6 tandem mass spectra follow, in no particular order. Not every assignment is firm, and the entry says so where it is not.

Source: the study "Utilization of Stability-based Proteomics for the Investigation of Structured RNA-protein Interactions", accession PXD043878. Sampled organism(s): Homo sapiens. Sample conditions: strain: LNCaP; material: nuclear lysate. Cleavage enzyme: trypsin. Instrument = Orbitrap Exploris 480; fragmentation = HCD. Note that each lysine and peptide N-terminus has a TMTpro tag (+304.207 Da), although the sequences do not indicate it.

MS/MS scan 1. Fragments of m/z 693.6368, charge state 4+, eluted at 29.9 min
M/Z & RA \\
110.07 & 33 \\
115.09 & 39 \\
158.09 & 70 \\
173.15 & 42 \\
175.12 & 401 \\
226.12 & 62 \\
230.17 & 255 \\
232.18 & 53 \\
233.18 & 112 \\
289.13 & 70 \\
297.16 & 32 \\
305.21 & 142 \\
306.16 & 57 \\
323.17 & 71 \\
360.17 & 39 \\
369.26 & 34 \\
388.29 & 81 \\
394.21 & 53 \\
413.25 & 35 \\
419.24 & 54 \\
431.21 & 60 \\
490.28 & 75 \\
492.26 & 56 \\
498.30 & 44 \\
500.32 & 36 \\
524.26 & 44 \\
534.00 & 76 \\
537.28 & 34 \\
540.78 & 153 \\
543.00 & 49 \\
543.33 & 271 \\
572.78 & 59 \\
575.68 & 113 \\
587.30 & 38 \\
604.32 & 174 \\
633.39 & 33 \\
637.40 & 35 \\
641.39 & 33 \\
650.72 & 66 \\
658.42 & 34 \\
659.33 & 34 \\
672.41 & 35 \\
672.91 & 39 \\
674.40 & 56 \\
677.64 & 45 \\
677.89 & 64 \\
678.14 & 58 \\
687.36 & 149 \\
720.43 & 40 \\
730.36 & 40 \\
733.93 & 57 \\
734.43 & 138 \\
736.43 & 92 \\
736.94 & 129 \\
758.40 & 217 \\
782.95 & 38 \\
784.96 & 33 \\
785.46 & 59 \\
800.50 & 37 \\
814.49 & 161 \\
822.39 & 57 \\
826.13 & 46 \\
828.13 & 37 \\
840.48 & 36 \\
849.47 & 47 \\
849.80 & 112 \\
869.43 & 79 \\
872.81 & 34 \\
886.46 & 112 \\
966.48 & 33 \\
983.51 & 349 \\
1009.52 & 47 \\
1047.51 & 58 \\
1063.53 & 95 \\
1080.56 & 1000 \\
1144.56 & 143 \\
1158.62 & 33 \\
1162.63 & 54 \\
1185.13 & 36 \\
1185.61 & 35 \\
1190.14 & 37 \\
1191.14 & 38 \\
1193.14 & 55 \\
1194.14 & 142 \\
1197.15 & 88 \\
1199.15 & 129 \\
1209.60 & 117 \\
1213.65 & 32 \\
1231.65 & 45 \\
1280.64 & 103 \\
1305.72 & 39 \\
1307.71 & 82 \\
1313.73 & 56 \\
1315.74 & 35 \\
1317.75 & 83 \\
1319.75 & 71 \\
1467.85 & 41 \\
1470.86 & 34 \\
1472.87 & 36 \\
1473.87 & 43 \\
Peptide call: KEEKAEPPQAM[Oxidation]NALMR (confident, 99%)
Error: -4.0 ppm
Stretches of unproven order: K4-A5, P8-Q9
Fragment ions: 175.12 (y(1)), 306.16 (y(2)), 419.24 (y(3)), 490.28 (y(4)), 604.32 (y(5)), 822.39 (y(7)), 1047.51 (y(9)), 524.26 (y(9)^2+), 1144.56 (y(10)), 572.78 (y(10)^2+), 369.26 (b(1)^2+), 498.30 (b(3)^2+), 500.32 (b(5)^3+), 814.49 (b(6)^2+), 543.33 (b(6)^3+), 575.68 (b(7)^3+), 650.72 (b(9)^3+), 674.40 (b(10)^3+), 158.09 (y(1)-17), 289.13 (y(2)-17), 587.30 (y(5)-17), 687.36 (y(6)-64), 758.40 (y(7)-64), 886.46 (y(8)-64), 983.51 (y(9)-64), 492.26 (y(9)-64^2+), 1080.56 (y(10)-64), 540.78 (y(10)-64^2+), 1209.60 (y(11)-64), 1280.64 (y(12)-64), 677.64 (p-64^4+), 297.16 (internal PQA), 323.17 (internal PPQ), 394.21 (internal PPQA), 633.39 (internal EKA), 305.21 (tag ion), 677.89 (p-64^4+ 13C), 678.14 (p-64^4+ 13C2)

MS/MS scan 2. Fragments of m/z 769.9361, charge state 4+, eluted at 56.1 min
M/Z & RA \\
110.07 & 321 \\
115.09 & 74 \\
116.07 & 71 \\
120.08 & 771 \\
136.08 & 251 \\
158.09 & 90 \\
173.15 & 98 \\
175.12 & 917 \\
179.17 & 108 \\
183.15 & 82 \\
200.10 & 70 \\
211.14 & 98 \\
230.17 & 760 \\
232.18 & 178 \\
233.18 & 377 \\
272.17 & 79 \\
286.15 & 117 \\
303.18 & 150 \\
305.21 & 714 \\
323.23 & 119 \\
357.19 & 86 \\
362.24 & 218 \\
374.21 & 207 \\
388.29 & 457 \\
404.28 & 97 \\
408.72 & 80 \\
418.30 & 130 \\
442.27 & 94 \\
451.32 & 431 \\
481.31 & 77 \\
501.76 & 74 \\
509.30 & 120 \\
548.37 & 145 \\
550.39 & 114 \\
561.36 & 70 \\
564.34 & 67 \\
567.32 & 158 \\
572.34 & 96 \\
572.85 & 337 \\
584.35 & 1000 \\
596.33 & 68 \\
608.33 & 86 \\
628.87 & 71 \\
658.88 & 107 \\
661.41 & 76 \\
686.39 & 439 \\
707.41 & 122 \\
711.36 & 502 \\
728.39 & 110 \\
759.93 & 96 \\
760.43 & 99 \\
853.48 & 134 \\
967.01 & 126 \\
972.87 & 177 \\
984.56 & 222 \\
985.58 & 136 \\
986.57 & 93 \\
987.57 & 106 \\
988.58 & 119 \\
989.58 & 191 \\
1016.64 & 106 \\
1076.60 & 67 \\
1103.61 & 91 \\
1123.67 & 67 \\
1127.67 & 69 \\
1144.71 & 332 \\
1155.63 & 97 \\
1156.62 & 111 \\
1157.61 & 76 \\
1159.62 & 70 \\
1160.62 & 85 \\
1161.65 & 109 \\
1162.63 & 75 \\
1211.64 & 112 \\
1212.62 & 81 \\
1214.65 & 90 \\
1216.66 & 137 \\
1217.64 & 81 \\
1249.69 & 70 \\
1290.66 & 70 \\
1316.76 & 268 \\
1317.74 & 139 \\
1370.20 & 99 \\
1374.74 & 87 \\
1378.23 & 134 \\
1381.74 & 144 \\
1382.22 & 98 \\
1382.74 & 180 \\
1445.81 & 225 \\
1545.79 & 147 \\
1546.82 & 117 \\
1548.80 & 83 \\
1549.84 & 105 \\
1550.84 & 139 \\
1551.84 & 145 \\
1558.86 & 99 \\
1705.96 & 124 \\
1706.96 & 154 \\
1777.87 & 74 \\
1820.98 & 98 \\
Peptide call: GFSDKLDFLEGDQKPLAQR (confident, 99%)
Error: -0.7 ppm
Stretches of unproven order: G11-D12, Q13-K14, P15-L16
Fragment ions: 175.12 (y(1)), 303.18 (y(2)), 374.21 (y(3)), 584.35 (y(5)), 1144.71 (y(7)), 572.85 (y(7)^2+), 1316.76 (y(9)), 658.88 (y(9)^2+), 1445.81 (y(10)), 1705.96 (y(12)), 853.48 (y(12)^2+), 1820.98 (y(13)), 362.24 (b(1)), 509.30 (b(2)), 596.33 (b(3)), 711.36 (b(4)), 572.34 (b(5)^2+), 628.87 (b(6)^2+), 686.39 (b(7)^2+), 759.93 (b(8)^2+), 967.01 (b(12)^2+), 158.09 (y(1)-17), 286.15 (y(2)-17), 357.19 (y(3)-17), 567.32 (y(5)-17), 1127.67 (y(7)-17), 564.34 (y(7)-17^2+), 481.31 (a(2)), 183.15 (internal PL-28), 200.10 (internal AQ), 211.14 (internal PL), 120.08 (imm(F)), 305.21 (tag ion), 760.43 (b(8)^2+ 13C), 1706.96 (y(12) 13C)

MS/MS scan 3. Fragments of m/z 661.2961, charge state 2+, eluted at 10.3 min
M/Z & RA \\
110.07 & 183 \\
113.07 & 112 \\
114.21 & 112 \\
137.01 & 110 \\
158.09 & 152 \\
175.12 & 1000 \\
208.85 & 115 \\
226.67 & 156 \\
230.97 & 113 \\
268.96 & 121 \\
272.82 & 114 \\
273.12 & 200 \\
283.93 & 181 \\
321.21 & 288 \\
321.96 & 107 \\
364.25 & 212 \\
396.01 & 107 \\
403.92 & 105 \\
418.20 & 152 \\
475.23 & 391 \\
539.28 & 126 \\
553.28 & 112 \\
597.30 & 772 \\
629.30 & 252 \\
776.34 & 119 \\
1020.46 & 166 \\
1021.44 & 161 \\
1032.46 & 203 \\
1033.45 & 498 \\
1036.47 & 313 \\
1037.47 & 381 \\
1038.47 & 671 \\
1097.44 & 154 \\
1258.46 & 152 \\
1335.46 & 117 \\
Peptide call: SM[Oxidation]M[Oxidation]SMGADR (possible, 60%) or SM[Oxidation]MSM[Oxidation]GADR (possible, 40%)
These differ only in where the modification sits.
Fragment ions (top candidate): 175.12 (y(1)), 418.20 (y(4)), 539.28 (b(2)), 1032.46 (b(7)), 158.09 (y(1)-17), 273.12 (y(2)-17), 364.25 (a(1)), 629.30 (p-64^2+)

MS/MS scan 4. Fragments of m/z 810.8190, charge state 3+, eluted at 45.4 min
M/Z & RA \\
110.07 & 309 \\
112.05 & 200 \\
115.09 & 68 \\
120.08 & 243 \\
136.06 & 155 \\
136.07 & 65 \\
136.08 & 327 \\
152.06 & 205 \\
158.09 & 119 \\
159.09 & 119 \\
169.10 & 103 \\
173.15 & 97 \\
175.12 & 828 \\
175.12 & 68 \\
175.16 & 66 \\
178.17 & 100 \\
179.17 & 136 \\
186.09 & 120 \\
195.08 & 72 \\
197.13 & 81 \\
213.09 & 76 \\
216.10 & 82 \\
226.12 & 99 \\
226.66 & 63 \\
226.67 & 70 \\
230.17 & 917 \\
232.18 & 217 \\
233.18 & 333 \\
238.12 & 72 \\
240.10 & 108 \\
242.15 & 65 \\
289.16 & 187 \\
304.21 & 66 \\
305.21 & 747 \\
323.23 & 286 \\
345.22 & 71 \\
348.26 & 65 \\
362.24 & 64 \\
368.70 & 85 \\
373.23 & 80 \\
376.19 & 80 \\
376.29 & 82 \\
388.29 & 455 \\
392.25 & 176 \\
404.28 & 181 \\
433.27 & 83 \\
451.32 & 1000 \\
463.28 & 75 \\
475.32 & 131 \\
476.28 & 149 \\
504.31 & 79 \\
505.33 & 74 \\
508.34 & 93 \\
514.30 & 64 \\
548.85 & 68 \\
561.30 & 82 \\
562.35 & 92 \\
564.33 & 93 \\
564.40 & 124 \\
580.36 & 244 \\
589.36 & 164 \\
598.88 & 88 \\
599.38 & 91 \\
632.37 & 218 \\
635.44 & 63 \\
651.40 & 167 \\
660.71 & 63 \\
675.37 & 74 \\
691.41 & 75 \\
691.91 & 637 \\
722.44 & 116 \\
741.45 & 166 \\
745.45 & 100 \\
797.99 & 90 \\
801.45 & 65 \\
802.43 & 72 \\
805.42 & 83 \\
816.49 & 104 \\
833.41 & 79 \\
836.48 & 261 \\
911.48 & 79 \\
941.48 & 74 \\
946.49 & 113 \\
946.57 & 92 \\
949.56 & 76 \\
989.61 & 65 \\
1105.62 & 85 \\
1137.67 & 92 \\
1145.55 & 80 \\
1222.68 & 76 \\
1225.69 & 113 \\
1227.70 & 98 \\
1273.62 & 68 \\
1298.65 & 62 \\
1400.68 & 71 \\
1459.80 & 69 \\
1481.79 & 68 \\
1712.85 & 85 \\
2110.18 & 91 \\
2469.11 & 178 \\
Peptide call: SATKVTADVINAAEK (confident, 99%)
Error: +1.7 ppm
Stretches of unproven order: K4-T6, A7-D8
Fragment ions: 451.32 (y(1)), 580.36 (y(2)), 651.40 (y(3)), 722.44 (y(4)), 836.48 (y(5)), 949.56 (y(6)), 392.25 (b(1)), 463.28 (b(2)), 564.33 (b(3)), 598.88 (b(6)^2+), 691.91 (b(8)^2+), 741.45 (b(9)^2+), 797.99 (b(10)^2+), 562.35 (y(2)-18), 305.21 (tag ion), 599.38 (b(6)^2+ 13C)

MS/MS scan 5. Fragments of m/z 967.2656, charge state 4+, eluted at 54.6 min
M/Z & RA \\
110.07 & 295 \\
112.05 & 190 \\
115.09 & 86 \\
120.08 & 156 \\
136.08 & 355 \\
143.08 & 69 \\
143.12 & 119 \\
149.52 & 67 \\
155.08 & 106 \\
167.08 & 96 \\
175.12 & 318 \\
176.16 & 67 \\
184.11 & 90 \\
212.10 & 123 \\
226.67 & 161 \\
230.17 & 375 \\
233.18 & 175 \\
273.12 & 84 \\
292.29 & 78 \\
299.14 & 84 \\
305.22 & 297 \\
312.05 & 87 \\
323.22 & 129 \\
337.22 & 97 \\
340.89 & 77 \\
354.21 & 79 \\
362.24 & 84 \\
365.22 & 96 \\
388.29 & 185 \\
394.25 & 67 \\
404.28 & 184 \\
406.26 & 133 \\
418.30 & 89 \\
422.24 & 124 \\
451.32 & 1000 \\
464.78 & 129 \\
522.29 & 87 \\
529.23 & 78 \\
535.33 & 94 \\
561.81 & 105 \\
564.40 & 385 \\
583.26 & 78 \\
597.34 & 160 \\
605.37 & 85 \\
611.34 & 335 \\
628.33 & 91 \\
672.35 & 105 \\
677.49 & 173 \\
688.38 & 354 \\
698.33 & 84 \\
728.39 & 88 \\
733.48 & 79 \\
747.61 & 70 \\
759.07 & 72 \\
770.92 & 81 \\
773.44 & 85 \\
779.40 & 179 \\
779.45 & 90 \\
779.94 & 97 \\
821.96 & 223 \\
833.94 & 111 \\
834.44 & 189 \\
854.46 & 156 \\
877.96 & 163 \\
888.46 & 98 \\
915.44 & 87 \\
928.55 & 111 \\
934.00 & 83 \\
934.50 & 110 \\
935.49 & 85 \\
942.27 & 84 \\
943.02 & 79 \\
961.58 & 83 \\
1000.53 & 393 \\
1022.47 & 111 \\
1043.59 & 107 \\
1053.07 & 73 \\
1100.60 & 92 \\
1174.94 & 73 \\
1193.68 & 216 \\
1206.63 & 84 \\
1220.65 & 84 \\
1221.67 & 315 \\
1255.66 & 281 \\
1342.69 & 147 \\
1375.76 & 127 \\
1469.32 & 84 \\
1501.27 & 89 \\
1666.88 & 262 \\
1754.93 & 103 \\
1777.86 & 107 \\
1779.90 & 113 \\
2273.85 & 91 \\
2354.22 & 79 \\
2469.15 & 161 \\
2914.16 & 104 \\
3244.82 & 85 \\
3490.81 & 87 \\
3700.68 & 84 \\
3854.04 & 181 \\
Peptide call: TTGTRETAVPGPLGIEDISPNLSPDDKSFSR (probable, 90%)
Error: -0.6 ppm
Stretches of unproven order: T2-A8, P10-G11, P12-G14, I15-E16, I18-S19, P20-N21, P24-D25, K27-S30
Fragment ions: 175.12 (y(1)), 928.55 (y(5)), 464.78 (y(5)^2+), 1043.59 (y(6)), 522.29 (y(6)^2+), 1255.66 (y(8)), 628.33 (y(8)^2+), 1342.69 (y(9)), 728.39 (y(10)^2+), 1666.88 (y(12)), 833.94 (y(12)^2+), 934.00 (y(14)^2+), 406.26 (b(1)), 561.81 (b(8)^2+), 1221.67 (b(9)), 611.34 (b(9)^2+), 1375.76 (b(11)), 688.38 (b(11)^2+), 821.96 (b(14)^2+), 943.02 (b(16)^2+), 1000.53 (b(17)^2+), 1100.60 (b(19)^2+), 934.50 (b(16)-17^2+), 1193.68 (a(9)), 299.14 (internal SPN), 365.22 (internal PGPL), 422.24 (internal PGPLG), 535.33 (internal PGPLGI), 120.08 (imm(F)), 305.22 (tag ion), 834.44 (y(12)^2+ 13C)

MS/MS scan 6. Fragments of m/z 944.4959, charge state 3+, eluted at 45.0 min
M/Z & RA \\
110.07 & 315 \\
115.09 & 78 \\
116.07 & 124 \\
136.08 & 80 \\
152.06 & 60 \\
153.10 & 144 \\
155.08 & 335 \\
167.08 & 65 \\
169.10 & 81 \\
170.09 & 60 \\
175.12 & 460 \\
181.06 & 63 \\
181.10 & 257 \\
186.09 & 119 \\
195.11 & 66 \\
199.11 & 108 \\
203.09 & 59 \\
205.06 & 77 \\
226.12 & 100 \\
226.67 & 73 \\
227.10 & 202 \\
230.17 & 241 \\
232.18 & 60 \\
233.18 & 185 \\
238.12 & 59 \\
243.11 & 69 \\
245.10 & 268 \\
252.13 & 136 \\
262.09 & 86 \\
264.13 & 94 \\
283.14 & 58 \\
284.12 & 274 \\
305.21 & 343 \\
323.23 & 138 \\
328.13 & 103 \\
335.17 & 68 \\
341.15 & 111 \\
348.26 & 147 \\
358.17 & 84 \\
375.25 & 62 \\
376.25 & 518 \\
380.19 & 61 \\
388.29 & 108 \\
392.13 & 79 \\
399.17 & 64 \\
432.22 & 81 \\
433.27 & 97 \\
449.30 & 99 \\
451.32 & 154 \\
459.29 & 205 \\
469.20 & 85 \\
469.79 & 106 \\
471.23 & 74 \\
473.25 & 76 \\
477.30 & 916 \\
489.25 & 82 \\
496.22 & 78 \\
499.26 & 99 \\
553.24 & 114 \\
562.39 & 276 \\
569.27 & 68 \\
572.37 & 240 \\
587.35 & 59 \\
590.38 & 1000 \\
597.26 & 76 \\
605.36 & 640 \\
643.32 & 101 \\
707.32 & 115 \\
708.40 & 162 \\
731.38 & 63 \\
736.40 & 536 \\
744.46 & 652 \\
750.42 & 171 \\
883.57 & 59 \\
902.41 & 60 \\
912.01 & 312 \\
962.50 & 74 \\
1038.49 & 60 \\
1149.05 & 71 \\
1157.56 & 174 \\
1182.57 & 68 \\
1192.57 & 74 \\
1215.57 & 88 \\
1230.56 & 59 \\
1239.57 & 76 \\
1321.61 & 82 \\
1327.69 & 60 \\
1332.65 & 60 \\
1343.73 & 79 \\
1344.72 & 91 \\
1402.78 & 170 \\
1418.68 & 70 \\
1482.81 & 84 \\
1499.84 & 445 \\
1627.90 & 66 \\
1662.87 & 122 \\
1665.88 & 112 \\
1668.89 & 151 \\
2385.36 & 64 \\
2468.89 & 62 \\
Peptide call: ATQMPEGGQGAPPMYQLYKR (confident, 99%)
Error: -3.4 ppm
Stretches of unproven order: P5-E6, G7-Q9, G10-A11, P13-Q16, L17-K19
Fragment ions: 175.12 (y(1)), 883.57 (y(4)), 1402.78 (y(8)), 1499.84 (y(9)), 750.42 (y(9)^2+), 1627.90 (y(11)), 376.25 (b(1)), 477.30 (b(2)), 605.36 (b(3)), 736.40 (b(4)), 962.50 (b(6)), 1332.65 (b(11)), 1482.81 (y(9)-17), 459.29 (b(2)-18), 587.35 (b(3)-18), 348.26 (a(1)), 449.30 (a(2)), 708.40 (a(4)), 226.12 (internal GAP), 243.11 (internal GGQ), 284.12 (internal PEG), 341.15 (internal PEGG), 469.20 (internal PEGGQ), 136.08 (imm(Y)), 305.21 (tag ion)